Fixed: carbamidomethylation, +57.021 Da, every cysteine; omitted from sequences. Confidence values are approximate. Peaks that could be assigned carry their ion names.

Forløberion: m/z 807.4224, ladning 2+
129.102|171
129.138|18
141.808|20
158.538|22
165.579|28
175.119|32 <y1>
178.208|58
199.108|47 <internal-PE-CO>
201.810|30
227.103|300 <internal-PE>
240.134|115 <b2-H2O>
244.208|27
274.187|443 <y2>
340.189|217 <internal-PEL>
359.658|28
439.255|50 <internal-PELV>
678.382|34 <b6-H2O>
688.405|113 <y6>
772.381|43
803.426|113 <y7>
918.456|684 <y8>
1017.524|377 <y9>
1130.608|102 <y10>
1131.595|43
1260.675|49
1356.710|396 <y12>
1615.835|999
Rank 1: EKPELVN(deam)DSVIDVR
Chance of being right: 99%
Not ruled out: none
Modified residues: deamidation on N7
Elemental formula: C69H116N18O26
Mass error: -0.4 ppm
Matched intensity: 66%
Bond coverage: 8 of 13
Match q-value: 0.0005
From protein: Aminoacyl tRNA synthase complex-interacting multifunctional protein 1 (LOC113497977, A0A7E5VZ77)
Protein positions: 122-135

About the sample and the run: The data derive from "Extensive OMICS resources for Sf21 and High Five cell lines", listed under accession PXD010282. The study's record names Spodoptera frugiperda and Trichoplusia ni. Sample conditions: strain: High Five; material: cells; extract: tryptic peptides, high pH reversed-phase prefractionated; method: MaxQuant Andromeda peak list, HCD FTMS. Digestion was done with trypsin. The software merged each recognised isotope cluster into one peak at charge 1.